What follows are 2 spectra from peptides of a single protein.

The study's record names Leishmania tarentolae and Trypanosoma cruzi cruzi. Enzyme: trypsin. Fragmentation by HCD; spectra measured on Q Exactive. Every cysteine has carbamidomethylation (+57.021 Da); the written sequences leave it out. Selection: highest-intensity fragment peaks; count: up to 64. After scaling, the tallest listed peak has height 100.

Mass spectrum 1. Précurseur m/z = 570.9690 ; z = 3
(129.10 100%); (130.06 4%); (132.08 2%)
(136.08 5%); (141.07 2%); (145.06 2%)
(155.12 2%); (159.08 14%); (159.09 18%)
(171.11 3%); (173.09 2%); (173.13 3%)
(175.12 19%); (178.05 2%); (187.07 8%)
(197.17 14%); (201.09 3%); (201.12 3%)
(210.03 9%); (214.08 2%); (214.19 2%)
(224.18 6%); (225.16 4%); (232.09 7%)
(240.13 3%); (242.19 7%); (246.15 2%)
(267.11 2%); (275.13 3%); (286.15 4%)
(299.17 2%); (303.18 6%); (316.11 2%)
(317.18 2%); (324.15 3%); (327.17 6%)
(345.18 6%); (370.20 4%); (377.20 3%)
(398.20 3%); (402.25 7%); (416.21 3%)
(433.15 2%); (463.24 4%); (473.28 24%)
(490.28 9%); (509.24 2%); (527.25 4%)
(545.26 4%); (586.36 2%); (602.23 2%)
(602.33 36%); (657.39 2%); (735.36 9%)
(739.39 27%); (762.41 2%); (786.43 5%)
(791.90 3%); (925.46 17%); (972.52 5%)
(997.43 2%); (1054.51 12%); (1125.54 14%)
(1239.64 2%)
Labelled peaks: y1 +R (175.12), y2 +Q (303.18), y3 +V (402.25), y4 +A (473.28), y5 +E (602.33), y6 +H (739.39), y6^2+ (370.20), y7 +W (925.46), y7^2+ (463.24), y8 +E (1054.51), y9 +A (1125.54), y13^2+ (735.36), y14^2+ +L (791.90), b2 +KL (242.19), b6 (586.36), b7 +A (657.39), b8 +E (786.43), b9 +W (972.52), y2-NH3 (286.15), b2-H2O (224.18), b2-NH3 (225.16), a2 (214.19), internal SG (145.06), internal AV (171.11), internal AE-CO (173.09), internal LS-CO (173.13), internal AE (201.09), internal LS (201.12), internal SGS-H2O (214.08), internal SGS (232.09), internal HE (267.11), internal AVQ (299.17), internal WH (324.15), internal LSGS (345.18), immonium W (159.09)
Plausible peptides:
#1 KLSGSLAEWHEAVQR - 0.99

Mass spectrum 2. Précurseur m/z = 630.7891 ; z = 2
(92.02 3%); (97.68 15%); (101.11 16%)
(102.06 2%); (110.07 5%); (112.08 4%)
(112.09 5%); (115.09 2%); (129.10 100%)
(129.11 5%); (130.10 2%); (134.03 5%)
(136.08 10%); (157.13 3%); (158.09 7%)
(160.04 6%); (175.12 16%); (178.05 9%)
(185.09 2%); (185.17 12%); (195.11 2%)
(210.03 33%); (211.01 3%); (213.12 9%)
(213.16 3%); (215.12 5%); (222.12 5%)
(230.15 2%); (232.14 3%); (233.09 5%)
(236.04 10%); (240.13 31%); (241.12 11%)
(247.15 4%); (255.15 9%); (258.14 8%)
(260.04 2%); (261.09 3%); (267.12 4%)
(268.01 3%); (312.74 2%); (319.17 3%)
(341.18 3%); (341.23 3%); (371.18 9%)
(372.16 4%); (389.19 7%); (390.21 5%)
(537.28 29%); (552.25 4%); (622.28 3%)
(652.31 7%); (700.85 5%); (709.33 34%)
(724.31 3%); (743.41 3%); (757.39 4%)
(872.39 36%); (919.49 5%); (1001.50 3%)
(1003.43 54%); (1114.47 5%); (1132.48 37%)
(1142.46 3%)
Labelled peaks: y1 +R (175.12), y2 +G (232.14), y3 +S (319.17), y4 +A (390.21), y5 +F (537.28), y6 +D (652.31), y7 +G (709.33), y8 +Y (872.39), y9 +M (1003.43), y10 +E (1132.48), b2 +KE (258.14), b3 +M (389.19), b4 +Y (552.25), y1-NH3 (158.09), y10-H2O (1114.47), b2-H2O (240.13), b2-NH3 (241.12), b3-H2O (371.18), b3-NH3 (372.16), a1 (101.11), a2 (230.15), parent-NH3^2+ (622.28), internal EM-CO (233.09), internal EM (261.09), immonium E (102.06), immonium R-NH3 (112.09), immonium R (129.11), immonium Y (136.08)
Plausible peptides:
#1 KEMYGDFASGR - 0.99

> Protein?
Dead/DEAH box helicase-like protein (LtaPh_0908600, A0A640KF27, Leishmania tarentolae).

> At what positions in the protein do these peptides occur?
KLSGSLAEWHEAVQR (393-407), KEMYGDFASGR (539-549).

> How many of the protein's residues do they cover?
Sequence coverage: 26/769 residues, 3%.